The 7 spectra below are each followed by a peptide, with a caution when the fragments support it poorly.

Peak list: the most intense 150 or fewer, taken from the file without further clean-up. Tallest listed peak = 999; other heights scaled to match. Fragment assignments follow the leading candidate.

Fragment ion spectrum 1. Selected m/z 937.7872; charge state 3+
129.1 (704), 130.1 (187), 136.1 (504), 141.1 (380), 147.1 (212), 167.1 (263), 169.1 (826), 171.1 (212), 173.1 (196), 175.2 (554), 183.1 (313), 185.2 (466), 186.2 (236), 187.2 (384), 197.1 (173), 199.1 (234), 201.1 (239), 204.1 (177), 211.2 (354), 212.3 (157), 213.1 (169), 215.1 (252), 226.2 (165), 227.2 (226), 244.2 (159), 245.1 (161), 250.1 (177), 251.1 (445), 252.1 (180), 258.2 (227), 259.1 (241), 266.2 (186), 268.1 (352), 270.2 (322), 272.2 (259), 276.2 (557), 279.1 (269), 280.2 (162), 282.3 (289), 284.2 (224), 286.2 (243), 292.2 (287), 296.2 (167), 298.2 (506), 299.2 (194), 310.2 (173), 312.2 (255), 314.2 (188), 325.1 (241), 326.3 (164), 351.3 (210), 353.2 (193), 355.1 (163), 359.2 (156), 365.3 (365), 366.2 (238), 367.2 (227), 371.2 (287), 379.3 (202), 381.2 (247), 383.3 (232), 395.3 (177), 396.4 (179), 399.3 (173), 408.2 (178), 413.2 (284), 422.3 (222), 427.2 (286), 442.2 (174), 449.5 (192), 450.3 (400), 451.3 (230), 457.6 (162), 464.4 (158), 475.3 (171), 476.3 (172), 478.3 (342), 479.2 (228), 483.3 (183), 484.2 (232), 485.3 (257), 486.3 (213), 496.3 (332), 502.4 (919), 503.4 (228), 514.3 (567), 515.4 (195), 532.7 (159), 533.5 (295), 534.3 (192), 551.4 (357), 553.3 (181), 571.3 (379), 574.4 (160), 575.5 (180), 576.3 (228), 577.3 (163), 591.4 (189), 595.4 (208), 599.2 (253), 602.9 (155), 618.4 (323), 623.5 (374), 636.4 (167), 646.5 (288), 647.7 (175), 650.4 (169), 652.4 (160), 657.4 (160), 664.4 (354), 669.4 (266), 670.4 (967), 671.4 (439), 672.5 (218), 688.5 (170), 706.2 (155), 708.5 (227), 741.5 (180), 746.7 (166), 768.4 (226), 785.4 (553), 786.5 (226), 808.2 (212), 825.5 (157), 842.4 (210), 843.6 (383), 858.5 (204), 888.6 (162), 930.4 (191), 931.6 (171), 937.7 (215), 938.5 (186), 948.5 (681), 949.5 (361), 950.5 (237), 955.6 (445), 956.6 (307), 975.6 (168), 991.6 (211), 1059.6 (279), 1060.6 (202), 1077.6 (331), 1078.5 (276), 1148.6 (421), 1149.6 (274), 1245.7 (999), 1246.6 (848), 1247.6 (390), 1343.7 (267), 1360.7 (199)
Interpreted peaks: 175.2 y1 +R, 276.2 y2 +T, 502.4 y4 +PE, 669.4 y5 +S(+79.97), 768.4 y6 +V, 1343.7 y11, 292.2 b2 +YK, 741.5 b7, 842.4 b8 +T, 955.6 b9 +L, 478.3 b9^2, 571.3 y5-H3PO4, 785.4 y7-H3PO4, 948.5 y8-H3PO4, 1077.6 y9-H3PO4, 1148.6 y10-H3PO4, 1245.7 y11-H3PO4, 371.2 b3-H2O or b7^2, 652.4 b6-H2O or y5-NH3, 670.4 b6 or y6-H3PO4, 136.1 immonium Y, 503.4 y4 13C, 949.5 y8-H3PO4 13C, 956.6 b9 13C, 1078.5 y9-H3PO4 13C, 1149.6 y10-H3PO4 13C
Proposed sequence: YKPAPLATLPSTLDPAEYDVS(+79.97)PETR
Confidence: secure, 99%
Mods: phosphorylation on S21
Precursor mass error: -0.6 ppm
Share of listed intensity explained: 26%
Backbone bonds with an ion: 10 of 24
Observed mass: 2810.340 Da

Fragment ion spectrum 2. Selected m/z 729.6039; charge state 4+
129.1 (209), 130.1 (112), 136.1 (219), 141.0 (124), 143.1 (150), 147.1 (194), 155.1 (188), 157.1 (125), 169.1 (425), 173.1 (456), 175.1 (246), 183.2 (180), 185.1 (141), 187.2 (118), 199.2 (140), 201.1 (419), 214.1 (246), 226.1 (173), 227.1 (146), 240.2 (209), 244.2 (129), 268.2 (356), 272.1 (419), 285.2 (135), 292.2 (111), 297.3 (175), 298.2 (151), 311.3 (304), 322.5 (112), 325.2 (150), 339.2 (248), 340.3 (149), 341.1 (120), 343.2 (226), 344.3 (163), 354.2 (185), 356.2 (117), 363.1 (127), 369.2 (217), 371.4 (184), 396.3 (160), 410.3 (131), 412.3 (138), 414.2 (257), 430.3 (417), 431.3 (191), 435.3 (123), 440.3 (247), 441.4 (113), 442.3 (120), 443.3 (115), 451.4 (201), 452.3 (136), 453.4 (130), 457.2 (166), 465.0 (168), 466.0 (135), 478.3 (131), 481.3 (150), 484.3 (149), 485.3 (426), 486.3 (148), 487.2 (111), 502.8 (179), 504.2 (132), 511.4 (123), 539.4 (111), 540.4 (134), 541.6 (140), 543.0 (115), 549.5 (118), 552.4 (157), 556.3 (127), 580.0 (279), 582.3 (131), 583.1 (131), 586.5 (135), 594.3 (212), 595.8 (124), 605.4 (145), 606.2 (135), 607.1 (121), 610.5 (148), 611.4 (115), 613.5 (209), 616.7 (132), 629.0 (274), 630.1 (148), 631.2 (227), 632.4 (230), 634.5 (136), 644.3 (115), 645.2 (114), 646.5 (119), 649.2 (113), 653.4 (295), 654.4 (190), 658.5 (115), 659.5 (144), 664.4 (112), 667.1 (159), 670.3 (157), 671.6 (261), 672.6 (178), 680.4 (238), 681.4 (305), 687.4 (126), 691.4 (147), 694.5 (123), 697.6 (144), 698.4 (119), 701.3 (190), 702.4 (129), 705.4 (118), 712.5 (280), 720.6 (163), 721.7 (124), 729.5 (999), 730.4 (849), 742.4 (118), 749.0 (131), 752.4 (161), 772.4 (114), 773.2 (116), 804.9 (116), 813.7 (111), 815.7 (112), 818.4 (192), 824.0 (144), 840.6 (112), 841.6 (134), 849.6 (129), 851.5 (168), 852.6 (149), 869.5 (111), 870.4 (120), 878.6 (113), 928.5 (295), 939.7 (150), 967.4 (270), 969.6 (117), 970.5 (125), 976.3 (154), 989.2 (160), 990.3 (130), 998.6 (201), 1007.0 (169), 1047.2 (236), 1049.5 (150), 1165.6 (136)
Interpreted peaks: 147.1 y1 +K, 430.3 y4 +PGE, 870.4 y8, 967.4 y9 +P, 1165.6 y11 +PT, 998.6 y20^2, 1047.2 y21^2 +P, 201.1 b2 +AE, 272.1 b3 +A, 343.2 b4 +A, 414.2 b5 +A, 485.3 b6 +A, 582.3 b7 +P, 653.4 b8 +A, 752.4 b9 +V, 129.1 y1-H2O, 772.4 y8-H3PO4, 869.5 y9-H3PO4, 173.1 a2, 244.2 a3, 486.3 b6 13C
Proposed sequence: AEAAAAPAVAPGPAQPGHVSPTPATTS(+79.97)PGEK
Confidence: favoured, 80%
Alternatives: AEAAAAPAVAPGPAQPGHVSPTPATT(+79.97)SPGEK, outside chance, 15%; AEAAAAPAVAPGPAQPGHVSPTPAT(+79.97)TSPGEK, outside chance, 5%
Same sequence; the site is what is uncertain.
Observed mass: 2914.386 Da

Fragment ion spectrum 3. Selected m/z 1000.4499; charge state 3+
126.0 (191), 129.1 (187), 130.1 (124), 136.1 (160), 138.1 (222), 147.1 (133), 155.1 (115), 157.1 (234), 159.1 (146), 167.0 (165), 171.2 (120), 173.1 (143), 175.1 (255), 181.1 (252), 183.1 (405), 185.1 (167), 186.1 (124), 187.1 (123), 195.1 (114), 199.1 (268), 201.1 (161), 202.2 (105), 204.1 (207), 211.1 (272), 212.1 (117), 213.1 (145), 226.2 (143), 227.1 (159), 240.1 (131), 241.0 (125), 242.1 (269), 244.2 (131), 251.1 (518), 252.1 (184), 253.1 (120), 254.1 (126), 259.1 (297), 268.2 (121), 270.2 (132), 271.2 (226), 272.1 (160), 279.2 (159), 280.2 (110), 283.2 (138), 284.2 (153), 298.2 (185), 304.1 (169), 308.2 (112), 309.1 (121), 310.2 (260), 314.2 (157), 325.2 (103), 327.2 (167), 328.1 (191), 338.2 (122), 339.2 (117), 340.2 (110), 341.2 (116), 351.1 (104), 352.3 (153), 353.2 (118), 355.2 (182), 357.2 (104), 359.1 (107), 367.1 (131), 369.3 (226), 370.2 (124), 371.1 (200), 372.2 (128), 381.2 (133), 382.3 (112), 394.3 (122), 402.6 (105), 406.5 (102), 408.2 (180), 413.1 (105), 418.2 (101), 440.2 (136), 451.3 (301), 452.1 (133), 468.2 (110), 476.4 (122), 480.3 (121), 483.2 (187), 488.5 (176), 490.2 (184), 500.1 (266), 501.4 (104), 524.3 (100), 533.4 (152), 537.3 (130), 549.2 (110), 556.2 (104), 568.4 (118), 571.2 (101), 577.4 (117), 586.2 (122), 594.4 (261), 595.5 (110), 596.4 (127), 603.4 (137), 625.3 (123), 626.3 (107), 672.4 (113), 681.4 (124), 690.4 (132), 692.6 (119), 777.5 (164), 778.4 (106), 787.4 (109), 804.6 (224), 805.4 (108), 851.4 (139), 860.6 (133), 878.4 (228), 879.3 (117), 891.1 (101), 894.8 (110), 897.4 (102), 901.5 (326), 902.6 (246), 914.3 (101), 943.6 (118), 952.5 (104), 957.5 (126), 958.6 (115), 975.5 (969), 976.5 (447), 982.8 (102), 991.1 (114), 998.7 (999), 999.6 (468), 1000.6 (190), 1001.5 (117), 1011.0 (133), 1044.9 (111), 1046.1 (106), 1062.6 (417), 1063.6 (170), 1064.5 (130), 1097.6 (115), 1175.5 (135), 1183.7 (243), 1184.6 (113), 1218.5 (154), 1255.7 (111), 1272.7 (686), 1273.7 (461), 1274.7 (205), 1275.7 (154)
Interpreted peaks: 175.1 y1 +R, 304.1 y2 +E, 490.2 y4 +GE, 603.4 y5 +L, 690.4 y6 +S, 777.5 y7 +S, 878.4 y8 +T, 975.5 y9 +P, 1062.6 y10 +S, 1175.5 y11 +L, 1272.7 y12 +P, 891.1 y16^2, 991.1 y18^2 +LS, 185.1 b2-NH3, 271.2 b3-H2O, 586.2 b6-H2O or y5-NH3, 1255.7 b25^2 or y12-NH3, 778.4 y7 13C, 879.3 y8 13C, 976.5 y9 13C, 1063.6 y10 13C, 1273.7 y12 13C
Proposed sequence: SNSVDTGPSSSLST(+79.97)PTEPLSPTSSLGEER
Confidence: outside chance, 20%
Alternatives: SNSVDTGPS(+79.97)SSLSTPTEPLSPTSSLGEER, outside chance, 10%; SNSVDTGPSSSLS(+79.97)TPTEPLSPTSSLGEER, outside chance, 10%; SNSVDTGPSSS(+79.97)LSTPTEPLSPTSSLGEER, outside chance, 10%; other, uncertain, 50%
Same sequence; the site is what is uncertain.
Observed mass: 2998.328 Da

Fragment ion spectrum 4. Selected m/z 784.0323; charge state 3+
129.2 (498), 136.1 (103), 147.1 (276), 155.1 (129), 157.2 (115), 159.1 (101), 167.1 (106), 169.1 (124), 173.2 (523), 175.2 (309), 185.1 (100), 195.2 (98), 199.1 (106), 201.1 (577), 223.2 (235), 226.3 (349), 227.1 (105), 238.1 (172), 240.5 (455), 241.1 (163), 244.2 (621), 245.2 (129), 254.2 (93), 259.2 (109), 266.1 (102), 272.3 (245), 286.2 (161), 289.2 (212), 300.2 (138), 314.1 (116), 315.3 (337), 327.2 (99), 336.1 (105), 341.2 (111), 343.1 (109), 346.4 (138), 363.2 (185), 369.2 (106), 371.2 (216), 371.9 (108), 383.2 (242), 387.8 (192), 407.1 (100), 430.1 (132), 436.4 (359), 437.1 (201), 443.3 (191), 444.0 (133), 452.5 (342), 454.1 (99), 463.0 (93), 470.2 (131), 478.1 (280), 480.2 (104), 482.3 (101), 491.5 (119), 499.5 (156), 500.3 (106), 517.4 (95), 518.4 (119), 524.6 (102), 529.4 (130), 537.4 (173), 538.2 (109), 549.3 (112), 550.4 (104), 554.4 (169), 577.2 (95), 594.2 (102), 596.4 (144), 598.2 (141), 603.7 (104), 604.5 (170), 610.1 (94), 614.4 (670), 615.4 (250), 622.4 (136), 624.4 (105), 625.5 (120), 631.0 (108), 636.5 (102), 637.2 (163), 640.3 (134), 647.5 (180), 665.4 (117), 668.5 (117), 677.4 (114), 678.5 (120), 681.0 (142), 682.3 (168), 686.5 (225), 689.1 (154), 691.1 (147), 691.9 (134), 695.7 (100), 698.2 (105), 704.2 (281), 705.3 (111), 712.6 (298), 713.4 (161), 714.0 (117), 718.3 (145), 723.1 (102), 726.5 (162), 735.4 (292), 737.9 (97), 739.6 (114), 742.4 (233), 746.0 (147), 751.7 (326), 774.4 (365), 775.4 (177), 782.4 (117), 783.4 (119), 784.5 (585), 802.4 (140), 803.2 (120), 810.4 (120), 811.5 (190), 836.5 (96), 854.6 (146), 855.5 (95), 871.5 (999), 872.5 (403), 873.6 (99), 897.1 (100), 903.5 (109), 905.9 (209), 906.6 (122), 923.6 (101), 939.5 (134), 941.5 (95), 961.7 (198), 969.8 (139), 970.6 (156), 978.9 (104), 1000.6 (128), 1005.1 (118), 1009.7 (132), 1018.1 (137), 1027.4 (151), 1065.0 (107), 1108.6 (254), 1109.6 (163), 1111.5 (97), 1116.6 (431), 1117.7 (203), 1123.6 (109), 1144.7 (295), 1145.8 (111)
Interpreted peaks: 147.1 y1 +K, 244.2 y2 +P, 315.3 y3 +A, 517.4 y5 +SD, 614.4 y6 +P, 742.4 y7 +K, 871.5 y8 +E, 436.4 y8^2, 1000.6 y9 +E, 622.4 y11^2 +NE, 201.1 b2 +AE, 314.1 b3 +L, 443.3 b4 +E, 811.5 b7 +LRV, 129.2 y1-H2O, 226.3 y2-H2O, 596.4 y6-H2O, 173.2 a2, 286.2 a3, 751.7 precursor-H3PO4^3, 615.4 y6 13C, 872.5 y8 13C
Proposed sequence: AELELRVS(+79.97)ENEEEKPSDAPK
Confidence: secure, 99%
Mods: phosphorylation on S8
Precursor mass error: +0.6 ppm
Share of listed intensity explained: 28%
Backbone bonds with an ion: 13 of 19
Observed mass: 2349.075 Da

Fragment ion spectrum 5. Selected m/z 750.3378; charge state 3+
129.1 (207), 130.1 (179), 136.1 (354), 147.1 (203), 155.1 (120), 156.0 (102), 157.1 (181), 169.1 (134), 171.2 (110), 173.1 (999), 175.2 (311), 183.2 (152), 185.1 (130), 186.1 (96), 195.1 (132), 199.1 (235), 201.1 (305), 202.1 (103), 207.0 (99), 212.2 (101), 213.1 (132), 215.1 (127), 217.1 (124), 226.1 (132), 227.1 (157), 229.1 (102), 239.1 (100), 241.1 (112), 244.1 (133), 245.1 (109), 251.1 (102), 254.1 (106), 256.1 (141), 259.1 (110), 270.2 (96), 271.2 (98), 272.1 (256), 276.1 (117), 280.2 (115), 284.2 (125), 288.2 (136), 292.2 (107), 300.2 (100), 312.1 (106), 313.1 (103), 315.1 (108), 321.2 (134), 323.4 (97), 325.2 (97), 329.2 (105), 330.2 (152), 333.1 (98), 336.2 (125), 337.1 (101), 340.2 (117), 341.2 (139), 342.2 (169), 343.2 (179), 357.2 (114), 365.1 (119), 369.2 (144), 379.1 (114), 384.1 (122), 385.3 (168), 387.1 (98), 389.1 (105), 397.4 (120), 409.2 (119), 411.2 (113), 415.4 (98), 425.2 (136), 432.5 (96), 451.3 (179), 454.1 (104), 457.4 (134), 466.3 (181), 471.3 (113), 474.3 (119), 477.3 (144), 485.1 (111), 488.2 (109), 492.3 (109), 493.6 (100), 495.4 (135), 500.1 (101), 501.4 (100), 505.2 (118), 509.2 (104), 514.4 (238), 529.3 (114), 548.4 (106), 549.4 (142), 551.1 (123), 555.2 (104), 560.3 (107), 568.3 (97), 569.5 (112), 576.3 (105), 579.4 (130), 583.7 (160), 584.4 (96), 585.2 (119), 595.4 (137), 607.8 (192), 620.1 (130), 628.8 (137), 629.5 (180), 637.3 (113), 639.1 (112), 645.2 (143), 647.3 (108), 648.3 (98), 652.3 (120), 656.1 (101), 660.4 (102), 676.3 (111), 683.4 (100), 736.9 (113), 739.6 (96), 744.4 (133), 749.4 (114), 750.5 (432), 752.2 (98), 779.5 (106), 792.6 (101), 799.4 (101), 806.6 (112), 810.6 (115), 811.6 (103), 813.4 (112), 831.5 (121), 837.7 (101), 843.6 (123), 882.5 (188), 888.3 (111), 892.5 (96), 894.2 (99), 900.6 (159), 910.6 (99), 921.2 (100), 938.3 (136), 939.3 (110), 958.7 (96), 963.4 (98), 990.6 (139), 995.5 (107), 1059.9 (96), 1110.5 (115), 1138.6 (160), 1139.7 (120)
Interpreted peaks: 175.2 y1 +R, 272.1 y2 +P, 385.3 y3 +L, 514.4 y4 +E, 744.4 y6 +DD, 831.5 y7 +S, 201.1 b2 +SL, 330.2 b3 +E, 560.3 b5 +ET, 1138.6 b10, 183.2 b2-H2O, 173.1 a2, 1139.7 b10 13C
Proposed sequence: SLEETLHNVDLS(+79.97)SDDELPR
Confidence: favoured, 80%
Alternatives: SLEETLHNVDLSS(+79.97)DDELPR, outside chance, 20%
Same sequence; the site is what is uncertain.
Observed mass: 2247.992 Da

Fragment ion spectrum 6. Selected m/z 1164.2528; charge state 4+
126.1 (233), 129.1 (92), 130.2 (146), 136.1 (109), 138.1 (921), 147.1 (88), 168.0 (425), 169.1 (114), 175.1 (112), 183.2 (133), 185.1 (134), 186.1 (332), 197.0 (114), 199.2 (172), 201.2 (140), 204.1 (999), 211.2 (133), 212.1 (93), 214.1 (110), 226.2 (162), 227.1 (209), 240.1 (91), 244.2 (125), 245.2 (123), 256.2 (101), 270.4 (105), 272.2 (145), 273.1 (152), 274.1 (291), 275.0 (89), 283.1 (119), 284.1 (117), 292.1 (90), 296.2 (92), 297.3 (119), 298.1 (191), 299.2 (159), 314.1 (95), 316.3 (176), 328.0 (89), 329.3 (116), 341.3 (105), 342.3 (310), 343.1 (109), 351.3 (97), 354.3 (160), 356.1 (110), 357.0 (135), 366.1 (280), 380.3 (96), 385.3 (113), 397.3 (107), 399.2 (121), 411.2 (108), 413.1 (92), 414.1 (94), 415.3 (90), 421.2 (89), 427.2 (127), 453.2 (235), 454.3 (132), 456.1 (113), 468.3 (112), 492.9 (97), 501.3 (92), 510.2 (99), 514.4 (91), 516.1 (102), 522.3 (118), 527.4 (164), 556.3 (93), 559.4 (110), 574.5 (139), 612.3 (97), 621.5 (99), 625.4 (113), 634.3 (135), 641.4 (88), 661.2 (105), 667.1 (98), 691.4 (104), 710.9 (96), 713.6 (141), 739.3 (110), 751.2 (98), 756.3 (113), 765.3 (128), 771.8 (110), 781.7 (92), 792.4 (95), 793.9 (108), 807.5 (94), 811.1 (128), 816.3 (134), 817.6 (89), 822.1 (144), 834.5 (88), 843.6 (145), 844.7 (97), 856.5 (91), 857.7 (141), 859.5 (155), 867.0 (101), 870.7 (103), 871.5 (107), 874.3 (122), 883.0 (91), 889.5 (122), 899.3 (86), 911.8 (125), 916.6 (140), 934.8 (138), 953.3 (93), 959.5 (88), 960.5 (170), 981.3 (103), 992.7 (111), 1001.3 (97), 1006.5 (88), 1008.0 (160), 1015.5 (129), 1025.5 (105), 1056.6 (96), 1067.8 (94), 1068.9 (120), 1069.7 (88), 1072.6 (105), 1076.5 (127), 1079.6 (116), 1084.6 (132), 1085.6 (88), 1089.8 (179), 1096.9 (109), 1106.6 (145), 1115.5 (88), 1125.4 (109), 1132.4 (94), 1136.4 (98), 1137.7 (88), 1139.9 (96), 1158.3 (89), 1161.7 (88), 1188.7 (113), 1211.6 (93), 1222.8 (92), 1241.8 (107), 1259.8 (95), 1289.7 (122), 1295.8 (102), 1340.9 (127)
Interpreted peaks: -
Proposed sequence: unknown
Observed mass: 4652.982 Da

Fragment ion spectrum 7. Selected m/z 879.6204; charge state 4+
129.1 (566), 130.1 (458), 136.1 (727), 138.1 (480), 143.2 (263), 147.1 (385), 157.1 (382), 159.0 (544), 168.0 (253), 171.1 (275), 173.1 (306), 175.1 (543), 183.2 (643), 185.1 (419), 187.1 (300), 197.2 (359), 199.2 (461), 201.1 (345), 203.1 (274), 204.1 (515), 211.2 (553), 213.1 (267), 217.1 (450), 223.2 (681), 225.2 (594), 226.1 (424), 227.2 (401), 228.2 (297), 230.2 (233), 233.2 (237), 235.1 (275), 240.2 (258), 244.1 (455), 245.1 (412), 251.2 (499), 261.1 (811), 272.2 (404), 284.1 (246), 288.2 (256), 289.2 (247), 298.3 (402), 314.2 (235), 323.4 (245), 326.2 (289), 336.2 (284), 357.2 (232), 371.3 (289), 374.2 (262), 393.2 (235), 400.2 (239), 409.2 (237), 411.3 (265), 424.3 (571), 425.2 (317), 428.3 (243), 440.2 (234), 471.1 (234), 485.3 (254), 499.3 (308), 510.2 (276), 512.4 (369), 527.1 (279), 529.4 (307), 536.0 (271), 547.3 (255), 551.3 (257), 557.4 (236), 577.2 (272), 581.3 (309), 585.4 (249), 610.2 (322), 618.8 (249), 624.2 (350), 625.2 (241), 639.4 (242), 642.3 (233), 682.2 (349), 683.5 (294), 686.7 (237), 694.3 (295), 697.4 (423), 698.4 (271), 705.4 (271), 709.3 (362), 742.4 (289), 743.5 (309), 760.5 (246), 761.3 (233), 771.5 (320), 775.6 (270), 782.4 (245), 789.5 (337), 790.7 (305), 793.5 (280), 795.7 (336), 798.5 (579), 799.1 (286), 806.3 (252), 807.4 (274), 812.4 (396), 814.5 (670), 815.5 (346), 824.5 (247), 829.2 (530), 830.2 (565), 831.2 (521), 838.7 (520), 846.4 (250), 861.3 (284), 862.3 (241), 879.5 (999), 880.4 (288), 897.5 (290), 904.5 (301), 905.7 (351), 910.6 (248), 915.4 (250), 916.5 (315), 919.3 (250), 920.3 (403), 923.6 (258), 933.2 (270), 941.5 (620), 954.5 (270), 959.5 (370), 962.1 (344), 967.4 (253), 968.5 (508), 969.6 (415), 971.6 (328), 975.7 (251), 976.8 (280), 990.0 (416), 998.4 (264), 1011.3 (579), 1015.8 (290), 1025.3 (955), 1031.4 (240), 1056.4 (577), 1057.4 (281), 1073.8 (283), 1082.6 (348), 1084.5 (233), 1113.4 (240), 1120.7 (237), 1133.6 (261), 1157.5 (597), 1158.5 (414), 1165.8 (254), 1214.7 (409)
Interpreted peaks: -
Proposed sequence: no confident match
Observed mass: 3514.452 Da

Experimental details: Taxon: Mus musculus. Mass spectrometer: Orbitrap Fusion Lumos. The fragment scans are low resolution (about ±0.5 m/z).